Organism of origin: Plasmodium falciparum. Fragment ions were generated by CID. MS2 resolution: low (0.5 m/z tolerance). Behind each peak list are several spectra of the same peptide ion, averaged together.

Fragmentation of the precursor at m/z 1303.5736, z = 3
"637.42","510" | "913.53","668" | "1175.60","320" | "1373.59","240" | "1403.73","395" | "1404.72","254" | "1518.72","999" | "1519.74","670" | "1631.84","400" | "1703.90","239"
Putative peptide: T[Phospho]KTFNVEDEEVLNEEFSDALDDNNFYINNYVK (prob. 25%) / TKTFNVEDEEVLNEEFS[Phospho]DALDDNNFYINNYVK (prob. 20%) / TKT[Phospho]FNVEDEEVLNEEFSDALDDNNFYINNYVK (prob. 15%)
Fragment matches, assuming the first: 1518.72 is y12 | 1519.74 is y12 13C | 913.53 is y7 | 637.42 is y5 | 1631.84 is y13 | 1403.73 is y11 | 1175.60 is b10-98 | 1404.72 is y11 13C